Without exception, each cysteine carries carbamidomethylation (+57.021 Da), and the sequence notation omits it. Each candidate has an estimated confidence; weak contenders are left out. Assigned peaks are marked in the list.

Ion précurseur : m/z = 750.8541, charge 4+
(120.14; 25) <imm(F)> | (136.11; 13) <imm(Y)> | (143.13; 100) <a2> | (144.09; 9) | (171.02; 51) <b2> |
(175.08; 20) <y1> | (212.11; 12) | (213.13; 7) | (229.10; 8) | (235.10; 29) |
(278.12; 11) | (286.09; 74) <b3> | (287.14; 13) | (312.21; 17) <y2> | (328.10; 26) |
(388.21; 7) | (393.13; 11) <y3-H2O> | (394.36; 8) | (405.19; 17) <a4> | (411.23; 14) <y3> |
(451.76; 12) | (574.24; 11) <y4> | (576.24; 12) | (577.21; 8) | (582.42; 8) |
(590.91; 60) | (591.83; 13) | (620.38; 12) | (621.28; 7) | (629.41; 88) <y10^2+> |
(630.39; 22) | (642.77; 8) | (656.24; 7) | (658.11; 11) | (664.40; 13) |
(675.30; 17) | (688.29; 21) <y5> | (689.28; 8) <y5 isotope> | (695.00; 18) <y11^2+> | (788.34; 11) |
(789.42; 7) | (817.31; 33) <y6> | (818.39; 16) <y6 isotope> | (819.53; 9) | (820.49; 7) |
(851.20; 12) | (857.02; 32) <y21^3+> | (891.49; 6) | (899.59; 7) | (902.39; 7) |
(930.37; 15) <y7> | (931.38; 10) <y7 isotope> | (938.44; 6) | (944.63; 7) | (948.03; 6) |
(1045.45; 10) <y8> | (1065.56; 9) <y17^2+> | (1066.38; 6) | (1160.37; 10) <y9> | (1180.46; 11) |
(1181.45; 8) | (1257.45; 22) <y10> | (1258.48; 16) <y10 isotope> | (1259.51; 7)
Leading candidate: GLDFPNVQHVINYDMPDDIENYVHR
P(correct): 0.99
Mods: none; Elemental formula: C133H194N36O42S; Mass error: +0.0 ppm; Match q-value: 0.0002; From protein: ATP-dependent RNA helicase abstrakt (abs, Q9V3C0); Protein's organism: Drosophila melanogaster; Measured neutral mass: 2999.387 Da; Residues the ladder does not order: G1-L2, P5-Q8, H9-D14

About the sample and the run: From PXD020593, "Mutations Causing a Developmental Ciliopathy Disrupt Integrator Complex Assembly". The study covers Drosophila melanogaster and Homo sapiens. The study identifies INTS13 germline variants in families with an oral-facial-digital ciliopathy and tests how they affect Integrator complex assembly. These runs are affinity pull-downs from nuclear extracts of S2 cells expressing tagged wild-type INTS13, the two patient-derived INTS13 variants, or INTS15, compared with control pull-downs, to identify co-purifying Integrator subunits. The protein sample was treated with trypsin for digestion. The spectra were recorded on Orbitrap Fusion. Expect fragment mass errors of up to 0.5 m/z.